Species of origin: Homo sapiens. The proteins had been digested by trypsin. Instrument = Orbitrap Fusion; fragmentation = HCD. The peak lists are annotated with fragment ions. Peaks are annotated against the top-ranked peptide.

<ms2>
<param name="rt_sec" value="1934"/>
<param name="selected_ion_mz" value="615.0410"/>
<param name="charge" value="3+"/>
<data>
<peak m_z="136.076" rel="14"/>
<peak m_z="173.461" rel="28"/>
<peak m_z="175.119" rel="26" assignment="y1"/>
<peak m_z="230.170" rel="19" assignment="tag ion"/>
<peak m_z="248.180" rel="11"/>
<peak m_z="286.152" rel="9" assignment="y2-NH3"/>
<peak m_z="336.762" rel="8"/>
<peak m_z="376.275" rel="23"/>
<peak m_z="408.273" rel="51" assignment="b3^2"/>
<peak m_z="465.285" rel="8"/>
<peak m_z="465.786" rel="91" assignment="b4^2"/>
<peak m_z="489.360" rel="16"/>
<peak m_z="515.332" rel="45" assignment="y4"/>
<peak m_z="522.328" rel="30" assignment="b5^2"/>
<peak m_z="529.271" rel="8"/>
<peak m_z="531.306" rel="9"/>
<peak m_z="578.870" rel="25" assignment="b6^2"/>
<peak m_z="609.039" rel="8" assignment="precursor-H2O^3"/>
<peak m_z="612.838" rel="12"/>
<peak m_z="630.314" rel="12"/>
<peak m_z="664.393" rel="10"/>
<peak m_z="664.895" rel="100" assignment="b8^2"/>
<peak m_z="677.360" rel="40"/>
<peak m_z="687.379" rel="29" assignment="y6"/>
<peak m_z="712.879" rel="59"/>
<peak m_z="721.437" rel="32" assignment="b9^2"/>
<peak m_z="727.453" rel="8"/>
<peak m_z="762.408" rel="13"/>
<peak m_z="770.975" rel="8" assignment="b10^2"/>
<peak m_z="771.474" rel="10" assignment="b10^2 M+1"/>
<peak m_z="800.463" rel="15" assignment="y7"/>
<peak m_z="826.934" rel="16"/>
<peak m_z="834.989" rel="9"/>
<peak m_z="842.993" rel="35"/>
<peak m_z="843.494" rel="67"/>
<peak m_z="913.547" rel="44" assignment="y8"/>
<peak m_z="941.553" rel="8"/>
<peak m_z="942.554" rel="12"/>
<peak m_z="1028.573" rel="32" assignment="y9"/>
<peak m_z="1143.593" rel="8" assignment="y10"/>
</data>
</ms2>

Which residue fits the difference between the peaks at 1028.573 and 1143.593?
The distance between the peaks is 115.020, which fits the residue mass of aspartate (D), 115.027.

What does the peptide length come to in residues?
12 residues in total.

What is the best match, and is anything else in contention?
(tmt)-K(tmt)IDDLIGDLVQR (confidence 99%)